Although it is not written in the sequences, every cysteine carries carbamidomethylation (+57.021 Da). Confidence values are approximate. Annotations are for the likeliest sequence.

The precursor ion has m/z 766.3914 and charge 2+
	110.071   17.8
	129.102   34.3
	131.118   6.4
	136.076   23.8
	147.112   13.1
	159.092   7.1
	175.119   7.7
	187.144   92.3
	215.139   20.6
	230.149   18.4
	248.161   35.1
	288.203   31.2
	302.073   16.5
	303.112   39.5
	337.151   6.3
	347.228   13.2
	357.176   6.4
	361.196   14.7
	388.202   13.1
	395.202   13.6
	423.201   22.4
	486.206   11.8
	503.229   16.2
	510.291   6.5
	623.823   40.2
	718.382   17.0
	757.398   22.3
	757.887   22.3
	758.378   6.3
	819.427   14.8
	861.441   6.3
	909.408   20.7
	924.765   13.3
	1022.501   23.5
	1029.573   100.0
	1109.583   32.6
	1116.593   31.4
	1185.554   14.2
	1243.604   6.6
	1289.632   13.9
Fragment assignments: {"147.112": "y1", "248.161": "y2", "347.228": "y3", "510.291": "y4", "1109.583": "y11", "623.823": "y12++", "423.201": "b4", "909.408": "b10", "1022.501": "b11", "1185.554": "b12", "129.102": "y1-H2O", "230.149": "y2-H2O", "503.229": "b11-NH3++", "395.202": "a4", "757.887": "p-NH3++", "110.071": "Imm-H", "136.076": "Imm-Y"}
Candidate: N(+0.98)GLHGGSDGILYVTK (high)
Formula: C67H106N18O23; Precursor mass error: +0.3 ppm; Share of listed intensity explained: 42%; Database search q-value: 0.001; Precursor neutral mass: 1530.768 Da

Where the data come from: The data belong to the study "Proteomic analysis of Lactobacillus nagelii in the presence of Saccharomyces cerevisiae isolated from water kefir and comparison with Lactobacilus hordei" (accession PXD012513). Digested with trypsin. Note that the data were acquired on Q Exactive HF with HCD fragmentation.